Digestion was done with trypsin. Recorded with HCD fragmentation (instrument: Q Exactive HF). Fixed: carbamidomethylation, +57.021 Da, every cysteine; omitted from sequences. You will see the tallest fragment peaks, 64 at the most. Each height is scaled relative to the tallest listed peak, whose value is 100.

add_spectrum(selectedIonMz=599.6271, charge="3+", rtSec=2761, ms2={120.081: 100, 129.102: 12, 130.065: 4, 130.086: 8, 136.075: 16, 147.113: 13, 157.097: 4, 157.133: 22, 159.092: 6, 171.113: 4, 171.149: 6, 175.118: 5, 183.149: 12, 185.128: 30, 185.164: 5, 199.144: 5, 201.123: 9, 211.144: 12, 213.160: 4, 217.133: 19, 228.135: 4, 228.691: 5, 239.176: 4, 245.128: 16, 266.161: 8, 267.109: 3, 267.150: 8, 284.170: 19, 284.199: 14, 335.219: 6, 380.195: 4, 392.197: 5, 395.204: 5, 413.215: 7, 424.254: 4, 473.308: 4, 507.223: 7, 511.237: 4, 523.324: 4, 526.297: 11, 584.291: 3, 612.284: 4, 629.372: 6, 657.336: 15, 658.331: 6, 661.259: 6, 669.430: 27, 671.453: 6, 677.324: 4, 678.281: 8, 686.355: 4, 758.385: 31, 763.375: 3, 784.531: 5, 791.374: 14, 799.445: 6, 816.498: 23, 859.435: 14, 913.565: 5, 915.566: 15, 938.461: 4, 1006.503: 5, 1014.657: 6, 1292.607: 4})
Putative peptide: LPFFDGNFTTMLEHK
Certainty: 99%
Lower-ranked matches: none close
PTMs: none
Formula: C84H121N19O23S
Calculated monoisotopic mass: 1795.8603 Da
Mass error: -0.5 ppm
Matched intensity: 54%
Backbone bonds with an ion: 11 of 14
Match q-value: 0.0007
Residues the ladder does not order: L1-P2, D5-G6
Fragment annotation: {"imm. F": 120.08, "y6": 758.39, "internal-PF-CO": 217.13, "y2": 284.17, "internal-PF": 245.13, "y5": 657.34, "b7": 791.37, "y7": 859.44, "y1": 147.11, "a2": 183.15, "y1-H2O": 129.10, "b2": 211.14, "y4": 526.30, "y2-H2O": 266.16, "y2-NH3": 267.15, "y1-NH3": 130.09, "internal-PFFD": 507.22, "y3": 413.22, "y8": 1006.50, "internal-PFF": 392.20, "y3-H2O": 395.20, "y11": 1292.61, "internal-LEH": 380.20, "b6": 677.32, "a7": 763.38, "internal-EH": 267.11}